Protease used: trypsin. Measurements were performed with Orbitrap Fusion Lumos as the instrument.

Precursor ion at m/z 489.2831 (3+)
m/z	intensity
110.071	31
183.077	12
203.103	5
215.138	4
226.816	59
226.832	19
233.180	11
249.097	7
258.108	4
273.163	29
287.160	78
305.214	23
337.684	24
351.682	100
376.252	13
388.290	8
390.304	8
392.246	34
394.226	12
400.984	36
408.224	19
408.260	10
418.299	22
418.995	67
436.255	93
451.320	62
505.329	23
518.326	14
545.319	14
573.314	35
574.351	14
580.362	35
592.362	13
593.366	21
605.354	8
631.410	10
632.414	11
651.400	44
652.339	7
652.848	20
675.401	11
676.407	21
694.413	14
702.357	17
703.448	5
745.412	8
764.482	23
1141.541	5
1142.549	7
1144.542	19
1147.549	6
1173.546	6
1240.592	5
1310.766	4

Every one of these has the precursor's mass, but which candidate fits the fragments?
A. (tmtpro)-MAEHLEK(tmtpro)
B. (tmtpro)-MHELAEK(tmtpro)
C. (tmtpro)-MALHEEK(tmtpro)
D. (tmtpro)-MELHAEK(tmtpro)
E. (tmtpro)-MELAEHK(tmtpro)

The answer is (tmtpro)-MHELAEK(tmtpro), option B. How many b and y ions match? 3 for A, 10 for B, 3 for C, 5 for D and 2 for E.

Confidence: 0.99
Peak identities: 451.320 -> y1, 580.362 -> y2, 651.400 -> y3, 764.482 -> y4, 436.255 -> b1, 573.314 -> b2, 287.160 -> b2(2+), 702.357 -> b3, 351.682 -> b3(2+), 408.224 -> b4(2+), 408.260 -> a1, 545.319 -> a2, 110.071 -> imm(H), 305.214 -> whole tag